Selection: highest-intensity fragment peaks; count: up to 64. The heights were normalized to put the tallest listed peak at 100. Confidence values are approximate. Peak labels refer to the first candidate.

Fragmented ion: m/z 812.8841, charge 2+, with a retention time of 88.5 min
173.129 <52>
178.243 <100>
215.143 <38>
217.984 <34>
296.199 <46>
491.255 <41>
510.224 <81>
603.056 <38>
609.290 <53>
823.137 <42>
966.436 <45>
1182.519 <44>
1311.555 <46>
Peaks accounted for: y4 at 510.22; y5 at 609.29; a2 at 173.13; y11 at 1311.56; b3-H2O at 296.20; y8 at 966.44; y10 at 1182.52
Potential peptides:
  VTLETDEDLVSEM(+15.99)K - 0.90
Chemical formula: C67H113N15O29S; Intensity explained: 56%; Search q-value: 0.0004; From protein: Splicing factor 3B subunit 3 (teg-4, O44985); Order taken from the database: V1-L3, T5-D6, E7-L9, S11-K14

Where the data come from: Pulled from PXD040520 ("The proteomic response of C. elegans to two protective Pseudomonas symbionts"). The biological material was derived from Caenorhabditis elegans. Conditions of this sample: material: whole body; genotype: wild type; treatment: Escherichia coli OP50 (control); time: 12 h post L4 (young adult); medium: peptone-free medium plates. Digestion of the proteins employed trypsin. The peptide ions were fragmented by HCD; the mass spectrometer was Orbitrap Fusion Lumos.